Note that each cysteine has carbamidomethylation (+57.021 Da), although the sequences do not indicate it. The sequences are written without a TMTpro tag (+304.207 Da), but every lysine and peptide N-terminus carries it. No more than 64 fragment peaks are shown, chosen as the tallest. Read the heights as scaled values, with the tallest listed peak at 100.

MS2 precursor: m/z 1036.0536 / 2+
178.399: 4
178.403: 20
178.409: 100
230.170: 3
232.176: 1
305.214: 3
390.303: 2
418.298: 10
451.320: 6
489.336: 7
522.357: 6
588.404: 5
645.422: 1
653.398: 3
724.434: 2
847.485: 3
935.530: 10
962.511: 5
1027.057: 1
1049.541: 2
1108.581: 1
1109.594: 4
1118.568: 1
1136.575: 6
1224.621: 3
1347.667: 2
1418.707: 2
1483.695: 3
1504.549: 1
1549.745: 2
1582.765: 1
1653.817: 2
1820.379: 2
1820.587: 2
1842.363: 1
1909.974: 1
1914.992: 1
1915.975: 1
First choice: IAVGSDDSSPNAMAK, probability 99%
PTMs: only the fixed ones
Error: +0.7 ppm
Protein: Nucleoporin SEH1 (SEH1L, Q96EE3)
Position in protein: 182-196
Protein's organism: Homo sapiens
Precursor neutral mass: 2070.093 Da
Peptide ends: one end was not made by the enzyme
Annotation: 418.30 [b1]; 935.53 [y6]; 489.34 [b2]; 522.36 [y2]; 1136.58 [b9]; 451.32 [y1]; 588.40 [b3]; 962.51 [b7]; 1109.59 [y8]; 1483.70 [y12]; 847.49 [b6]; 1224.62 [y9]; 653.40 [y3]; 305.21 [cleaved tag]; 1049.54 [b8]; 390.30 [a1]; 1347.67 [b11]; 1549.75 [b13]; 1653.82 [y14]; 724.43 [y4]; 1418.71 [b12]; 1582.77 [y13]; 1118.57 [b9-H2O]; 1108.58 [a9]; 645.42 [b4]; 1027.06 [prec-H2O²⁺]

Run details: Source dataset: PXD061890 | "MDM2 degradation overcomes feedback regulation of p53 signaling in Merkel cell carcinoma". Sampled organism(s): Homo sapiens. Cells lysed in 8 M urea/EPPS, reduced (TCEP), alkylated (iodoacetamide), methanol-chloroform precipitated, trypsin digested, TMT labelled and fractionated; analysed on Orbitrap Fusion Lumos. Digested with trypsin. The spectra come from Orbitrap Fusion Lumos, and fragmentation was by HCD.